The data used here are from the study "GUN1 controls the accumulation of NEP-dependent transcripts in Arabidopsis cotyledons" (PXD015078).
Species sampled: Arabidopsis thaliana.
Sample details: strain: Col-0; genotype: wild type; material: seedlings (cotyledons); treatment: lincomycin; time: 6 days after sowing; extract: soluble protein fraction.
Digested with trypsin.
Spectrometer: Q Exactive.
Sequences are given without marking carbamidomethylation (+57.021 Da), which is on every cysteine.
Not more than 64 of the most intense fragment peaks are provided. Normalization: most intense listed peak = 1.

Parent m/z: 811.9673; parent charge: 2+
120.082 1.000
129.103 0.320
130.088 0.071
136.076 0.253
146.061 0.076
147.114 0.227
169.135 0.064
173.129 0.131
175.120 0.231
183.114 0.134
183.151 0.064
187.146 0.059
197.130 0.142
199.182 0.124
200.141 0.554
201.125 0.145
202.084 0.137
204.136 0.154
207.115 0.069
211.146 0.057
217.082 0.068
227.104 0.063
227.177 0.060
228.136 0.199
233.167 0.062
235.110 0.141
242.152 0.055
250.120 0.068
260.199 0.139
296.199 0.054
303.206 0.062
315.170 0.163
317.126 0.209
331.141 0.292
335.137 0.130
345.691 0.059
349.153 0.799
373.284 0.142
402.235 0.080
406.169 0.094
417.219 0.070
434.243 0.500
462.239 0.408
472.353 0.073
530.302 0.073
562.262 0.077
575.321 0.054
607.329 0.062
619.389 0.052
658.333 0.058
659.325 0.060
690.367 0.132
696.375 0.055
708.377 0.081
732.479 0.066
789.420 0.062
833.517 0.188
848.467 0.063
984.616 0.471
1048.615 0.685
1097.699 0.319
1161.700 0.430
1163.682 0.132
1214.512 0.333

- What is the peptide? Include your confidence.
  1. FSNIISQTLM[Oxidation]VLLK - secure

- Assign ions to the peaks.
  120.082 [immonium F] | 129.103 [y1-H2O] | 130.088 [y1-NH3] | 147.114 [y1] | 173.129 [internal-IS-CO] | 183.114 [internal-IS-H2O] | 199.182 [internal-II-CO] | 200.141 [internal-NI-CO] | 201.125 [internal-IS] | 202.084 [internal-SN] | 207.115 [a2] | 227.177 [internal-II] | 228.136 [internal-NI] | 235.110 [b2] | 260.199 [y2] | 315.170 [internal-SNI] | 331.141 [b3-H2O] | 349.153 [b3] | 373.284 [y3] | 434.243 [a4] | 462.239 [b4] | 472.353 [y4] | 575.321 [b5] | 619.389 [y5] | 732.479 [y6] | 833.517 [y7] | 984.616 [y9-CH4SO] | 1048.615 [y9] | 1097.699 [y10-CH4SO] | 1161.700 [y10]

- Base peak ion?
  Ion immonium F is the peak at m/z 120.082: the immonium ion of phenylalanine.